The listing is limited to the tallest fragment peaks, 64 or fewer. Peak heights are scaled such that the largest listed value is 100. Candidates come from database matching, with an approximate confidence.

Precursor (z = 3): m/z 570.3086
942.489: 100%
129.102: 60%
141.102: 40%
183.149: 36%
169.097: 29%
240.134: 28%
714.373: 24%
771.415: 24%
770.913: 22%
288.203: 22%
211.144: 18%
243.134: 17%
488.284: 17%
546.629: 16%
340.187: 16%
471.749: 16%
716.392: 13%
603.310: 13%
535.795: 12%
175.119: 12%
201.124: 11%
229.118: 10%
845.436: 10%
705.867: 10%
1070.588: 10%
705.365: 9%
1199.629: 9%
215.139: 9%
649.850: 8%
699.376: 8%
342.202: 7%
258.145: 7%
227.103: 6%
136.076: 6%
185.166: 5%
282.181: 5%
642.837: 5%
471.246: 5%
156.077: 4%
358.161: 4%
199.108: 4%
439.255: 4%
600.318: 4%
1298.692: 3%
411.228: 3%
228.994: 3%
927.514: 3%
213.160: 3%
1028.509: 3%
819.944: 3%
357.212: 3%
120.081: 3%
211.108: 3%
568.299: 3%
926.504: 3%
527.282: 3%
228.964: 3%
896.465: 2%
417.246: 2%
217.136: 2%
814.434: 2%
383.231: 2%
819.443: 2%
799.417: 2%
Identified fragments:
mz,ion
175.119,y1+
288.203,y2+
417.246,y3+
488.284,y4+
603.310,y5+
716.392,y6+
845.436,y7+
942.489,y8+
471.749,y8++
1070.588,y9+
535.795,y9++
1199.629,y10+
600.318,y10++
1298.692,y11+
649.850,y11++
714.373,y12++
770.913,y13++
819.443,y14++
546.629,y14+++
169.097,b2+
282.181,b3+
411.228,b4+
527.282,y9-NH3++
705.365,y12-H2O++
705.867,y12-NH3++
141.102,a2+
383.231,a4+
183.149,int. PL-CO
199.108,int. PE-CO
201.124,int. EV-CO
211.108,int. EV-H2O
211.144,int. PL
215.139,int. LE-CO
227.103,int. PE
229.118,int. EV
240.134,int. EK-H2O
243.134,int. LE
258.145,int. EK
340.187,int. PLE
342.202,int. LEV
357.212,int. VEK
358.161,int. EVE
439.255,int. PLEV
471.246,int. LEVE
568.299,int. PLEVE
771.415,y13++ isotope
819.944,y14++ isotope
Proposed peptides:
1. APLEVEKPELDAEIR: 99%
Mods: none | Theoretical neutral mass: 1707.9043 Da | Error: -0.2 ppm | Bond coverage: 14 of 14 | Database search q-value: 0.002 | Observed mass: 1707.904 Da | Specificity: one end was not made by the enzyme | Order not shown by the fragments: none

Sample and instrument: The sample: organism: Metallosphaera javensis and Candidatus Micrarchaeota ARM-1; material: whole cells; treatment: co-culture with symbiont ARM-1. The peptides result from digestion with trypsin. Mass spectrometer Orbitrap Exploris 480, fragmentation HCD.